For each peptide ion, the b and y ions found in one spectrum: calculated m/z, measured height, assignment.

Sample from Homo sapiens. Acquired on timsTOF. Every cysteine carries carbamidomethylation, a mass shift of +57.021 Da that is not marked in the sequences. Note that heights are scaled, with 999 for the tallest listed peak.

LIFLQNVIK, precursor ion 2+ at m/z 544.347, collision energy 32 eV
227.175 | 712 (b2)
359.265 | 361 (y3)
374.244 | 527 (b3)
473.308 | 999 (y4)
601.367 | 500 (y5)
714.451 | 814 (y6)
861.519 | 870 (y7)
974.603 | 518 (y8)

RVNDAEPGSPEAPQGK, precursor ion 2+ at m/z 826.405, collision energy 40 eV
429.246 | 184 (y4)
485.247 | 727 (b4)
500.283 | 491 (y5)
685.326 | 999 (b6)
726.378 | 412 (y7)
839.401 | 350 (b8)
926.433 | 482 (b9)
967.484 | 228 (y10)
1152.528 | 491 (b11)
1223.565 | 377 (b12)

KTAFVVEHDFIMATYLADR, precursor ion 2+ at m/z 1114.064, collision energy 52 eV
547.324 | 409 (b5)
646.392 | 381 (b6)
775.435 | 999 (b7)
912.494 | 300 (b8)
940.456 | 82 (y8)
1287.673 | 354 (b11)
1418.714 | 645 (b12)
1452.694 | 164 (y12)
1489.751 | 182 (b13)